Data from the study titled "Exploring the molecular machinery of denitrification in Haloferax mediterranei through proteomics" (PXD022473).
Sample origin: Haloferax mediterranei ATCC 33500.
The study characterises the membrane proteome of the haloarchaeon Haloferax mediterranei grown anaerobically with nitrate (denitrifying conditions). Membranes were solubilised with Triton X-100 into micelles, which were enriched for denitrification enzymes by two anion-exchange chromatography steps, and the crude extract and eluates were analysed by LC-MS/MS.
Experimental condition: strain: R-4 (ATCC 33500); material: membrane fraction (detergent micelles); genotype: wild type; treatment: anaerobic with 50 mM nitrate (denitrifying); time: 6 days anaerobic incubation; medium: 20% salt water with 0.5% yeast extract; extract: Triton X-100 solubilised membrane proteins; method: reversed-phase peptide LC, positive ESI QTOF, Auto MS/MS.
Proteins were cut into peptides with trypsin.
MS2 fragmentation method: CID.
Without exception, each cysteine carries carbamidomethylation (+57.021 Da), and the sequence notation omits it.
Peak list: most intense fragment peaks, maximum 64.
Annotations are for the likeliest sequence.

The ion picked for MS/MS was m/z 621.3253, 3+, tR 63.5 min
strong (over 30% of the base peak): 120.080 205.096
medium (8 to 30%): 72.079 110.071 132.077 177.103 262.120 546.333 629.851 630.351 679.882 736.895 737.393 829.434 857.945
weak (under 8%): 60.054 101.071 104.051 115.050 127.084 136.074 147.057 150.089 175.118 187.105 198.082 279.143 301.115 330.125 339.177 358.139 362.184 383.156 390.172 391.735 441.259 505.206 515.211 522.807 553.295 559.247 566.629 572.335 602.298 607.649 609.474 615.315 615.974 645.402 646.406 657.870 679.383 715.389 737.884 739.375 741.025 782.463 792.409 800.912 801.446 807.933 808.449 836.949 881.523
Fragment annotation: 72.079 V immonium, 101.071 Q immonium, 110.071 H immonium, 115.050 GG internal, 120.080 F immonium, 136.074 Y immonium, 175.118 y1, 177.103 a2, 205.096 b2, 262.120 b3, 301.115 GQD internal, 362.184 a4, 390.172 b4, 391.735 y6++, 505.206 b5, 522.807 y8++, 546.333 y4, 553.295 y14+++, 572.335 y9++, 615.315 prec-H2O+++, 629.851 y10++, 630.351 y10++ iso1, 645.402 y5, 679.383 y11++, 736.895 y12++, 737.393 y12++ iso1, 782.463 y6, 792.409 y13-NH3++, 800.912 y13++, 829.434 y14++, 857.945 y15++, 881.523 y7
Candidates:
1. FGGQDVDVYVHVTK(carb)VR 0.75
Neutral mass: 1860.954 Da